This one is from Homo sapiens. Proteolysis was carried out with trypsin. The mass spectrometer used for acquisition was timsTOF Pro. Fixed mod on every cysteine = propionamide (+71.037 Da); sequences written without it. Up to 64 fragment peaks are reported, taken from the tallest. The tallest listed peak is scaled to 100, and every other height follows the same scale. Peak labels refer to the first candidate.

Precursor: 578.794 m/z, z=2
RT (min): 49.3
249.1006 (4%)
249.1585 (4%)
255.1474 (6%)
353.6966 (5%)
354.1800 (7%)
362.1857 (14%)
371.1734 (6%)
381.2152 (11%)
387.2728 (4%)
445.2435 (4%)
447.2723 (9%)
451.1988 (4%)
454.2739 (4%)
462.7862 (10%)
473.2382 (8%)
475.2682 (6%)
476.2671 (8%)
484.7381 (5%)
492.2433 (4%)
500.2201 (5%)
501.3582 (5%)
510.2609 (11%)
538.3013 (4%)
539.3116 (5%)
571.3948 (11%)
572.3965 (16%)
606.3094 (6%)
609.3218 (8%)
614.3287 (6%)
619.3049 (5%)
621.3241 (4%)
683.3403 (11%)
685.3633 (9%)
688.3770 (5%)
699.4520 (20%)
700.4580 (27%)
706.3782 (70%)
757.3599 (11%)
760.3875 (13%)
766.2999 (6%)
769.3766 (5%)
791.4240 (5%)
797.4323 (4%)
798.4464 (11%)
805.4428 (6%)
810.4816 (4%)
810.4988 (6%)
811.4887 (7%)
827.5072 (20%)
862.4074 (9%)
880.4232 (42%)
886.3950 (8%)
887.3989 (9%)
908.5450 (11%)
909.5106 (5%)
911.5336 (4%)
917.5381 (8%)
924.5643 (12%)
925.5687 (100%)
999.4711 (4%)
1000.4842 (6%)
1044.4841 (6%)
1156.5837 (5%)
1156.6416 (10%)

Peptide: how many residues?
Number of residues: 9.

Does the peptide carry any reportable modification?
No, nothing to report.

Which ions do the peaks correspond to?
381.2152 y_3
510.2609 y_4
609.3218 y_5
706.3782 y_6
353.6966 y_6^2
880.4232 y_7
451.1988 b_3
492.2433 y_4-H2O
688.3770 y_6-H2O
862.4074 y_7-H2O
249.1585 a_2
371.1734 internal CPV
473.2382 internal PVEF
500.2201 internal CPVE

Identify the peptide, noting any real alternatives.
* LYCPVEFSK: confident

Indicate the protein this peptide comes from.
Spermine synthase (SMS, P52788), residues 335 to 343.

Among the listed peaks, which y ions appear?
y3, y4, y5, y6 and y7.

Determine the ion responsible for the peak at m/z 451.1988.
The m/z 451.1988 peak is b_3, meaning the first 3 residues (LYC), charge 1+.